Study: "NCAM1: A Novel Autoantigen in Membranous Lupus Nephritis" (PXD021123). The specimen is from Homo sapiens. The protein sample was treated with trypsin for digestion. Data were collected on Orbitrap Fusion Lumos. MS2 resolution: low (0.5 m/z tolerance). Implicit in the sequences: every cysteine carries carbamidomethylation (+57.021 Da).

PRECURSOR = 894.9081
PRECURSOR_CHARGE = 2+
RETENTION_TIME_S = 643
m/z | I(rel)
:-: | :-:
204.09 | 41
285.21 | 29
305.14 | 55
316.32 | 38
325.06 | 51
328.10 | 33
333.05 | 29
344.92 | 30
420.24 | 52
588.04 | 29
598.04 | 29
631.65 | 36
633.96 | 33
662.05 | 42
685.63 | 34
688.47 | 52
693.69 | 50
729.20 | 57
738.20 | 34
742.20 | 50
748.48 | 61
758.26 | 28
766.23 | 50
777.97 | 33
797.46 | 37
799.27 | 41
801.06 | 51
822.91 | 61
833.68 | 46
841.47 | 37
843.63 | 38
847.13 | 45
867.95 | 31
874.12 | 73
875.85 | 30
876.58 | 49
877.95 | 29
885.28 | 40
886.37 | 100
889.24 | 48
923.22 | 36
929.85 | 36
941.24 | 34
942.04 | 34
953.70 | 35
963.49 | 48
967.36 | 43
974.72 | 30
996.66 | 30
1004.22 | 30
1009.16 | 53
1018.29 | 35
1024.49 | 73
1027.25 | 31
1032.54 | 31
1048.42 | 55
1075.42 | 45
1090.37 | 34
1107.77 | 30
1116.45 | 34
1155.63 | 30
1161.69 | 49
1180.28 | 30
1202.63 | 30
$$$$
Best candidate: RGGGAAGAGGGGSGAGGGSGGSGGR - highly likely
Mods: none
Chemical formula: C65H109N31O29
Intensity explained: 13%
Bond coverage: 5 of 24
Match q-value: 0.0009
Stretches of unproven order: R1-G4, A5-G12, G14-A15, G18-R25
Fragment annotation:
parent-H2O^2+: 886.37
y10: 748.48
y12: 876.58
y13: 963.49
b4: 328.10
b17: 1155.63
b18-H2O^2+ or b8: 598.04